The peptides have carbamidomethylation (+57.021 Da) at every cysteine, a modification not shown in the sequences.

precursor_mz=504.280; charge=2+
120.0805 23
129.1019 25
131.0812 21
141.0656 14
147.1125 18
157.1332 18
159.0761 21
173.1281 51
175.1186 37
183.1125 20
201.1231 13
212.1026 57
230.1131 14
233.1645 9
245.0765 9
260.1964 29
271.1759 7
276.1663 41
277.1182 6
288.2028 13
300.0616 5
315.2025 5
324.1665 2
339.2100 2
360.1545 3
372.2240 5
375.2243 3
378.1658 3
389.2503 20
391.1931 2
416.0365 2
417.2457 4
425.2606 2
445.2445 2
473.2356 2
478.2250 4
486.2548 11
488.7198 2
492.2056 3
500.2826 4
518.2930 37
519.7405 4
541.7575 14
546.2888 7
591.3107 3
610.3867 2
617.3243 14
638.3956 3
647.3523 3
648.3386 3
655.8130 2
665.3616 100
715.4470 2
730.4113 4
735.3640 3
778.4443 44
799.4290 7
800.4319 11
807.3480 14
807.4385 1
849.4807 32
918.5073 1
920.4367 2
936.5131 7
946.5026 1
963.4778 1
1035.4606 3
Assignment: ASALFETIR (prob. 99%)
Modifications: none
Bond coverage: 8 of 8
Measured neutral mass: 1006.545 Da
Order not fixed by the main ion series: none
Fragment ions: imm F (120.0805), a2 (131.0812), b2-H2O (141.0656), b2 (159.0761), y1 (175.1186), b3-H2O (212.1026), b3 (230.1131), y2-NH3 (271.1759), int FE (277.1182), y2 (288.2028), int FET-H2O (360.1545), y3-NH3 (372.2240), int FET (378.1658), y3 (389.2503), y4-H2O (500.2826), y4 (518.2930), y5-H2O (647.3523), y5-NH3 (648.3386), y5 (665.3616), y6 (778.4443), y7 (849.4807), y8-H2O (918.5073), y8 (936.5131)

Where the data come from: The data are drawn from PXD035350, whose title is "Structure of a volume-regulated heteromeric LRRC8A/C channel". The study's record names Homo sapiens and Mus musculus. Digest: trypsin. The data come from Orbitrap Exploris 480.